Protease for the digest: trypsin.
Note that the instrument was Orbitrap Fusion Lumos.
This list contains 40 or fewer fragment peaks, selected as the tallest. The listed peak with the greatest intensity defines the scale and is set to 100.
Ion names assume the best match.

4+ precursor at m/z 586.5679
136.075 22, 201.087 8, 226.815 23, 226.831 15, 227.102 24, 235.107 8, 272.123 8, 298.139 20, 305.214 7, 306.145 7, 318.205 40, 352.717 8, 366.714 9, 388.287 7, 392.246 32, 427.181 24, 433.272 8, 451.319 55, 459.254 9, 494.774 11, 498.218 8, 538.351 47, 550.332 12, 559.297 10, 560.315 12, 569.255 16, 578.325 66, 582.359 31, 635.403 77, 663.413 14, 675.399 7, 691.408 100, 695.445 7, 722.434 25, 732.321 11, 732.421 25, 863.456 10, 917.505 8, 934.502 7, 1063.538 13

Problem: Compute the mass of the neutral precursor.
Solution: First m/z − 1.00728, then × 4: 2342.242 Da.

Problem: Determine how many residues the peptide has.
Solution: Peptide length = 16 residues.

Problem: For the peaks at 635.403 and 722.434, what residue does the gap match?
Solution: Here the gap is 87.031, a match for serine (S) with its residue mass of 87.032.

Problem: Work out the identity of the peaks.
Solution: immonium Y (136.075), internal EA (201.087), internal PE (227.102), internal AY (235.107), internal AEA (272.123), internal PEA (298.139), tag ion (305.214), internal AAY (306.145), y3²⁺ (318.205), y4-H2O²⁺ (352.717), b1 (392.246), internal PEAE (427.181), y1 (451.319), internal PEAEA (498.218), y2 (538.351), a2 (550.332), b2-H2O (560.315), internal PEAEAA (569.255), b2 (578.325), y3 (635.403), a3 (663.413), b3 (691.408), y4 (722.434), b5 (917.505)

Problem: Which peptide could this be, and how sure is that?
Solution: [+304.2071]-SWLPEAEAAYAQSPSK[+304.2071]
P(correct): 0.99
Other contenders: none in contention
Another precursor seems to contribute: [+304.2071]-QIEGMAEIMK[+304.2071], 3+, precursor 586.66. Ions: y2 (582.359), b3 (675.399), y3 (695.445), b4 (732.421), b5 (863.456), b6 (934.502), b7 (1063.538)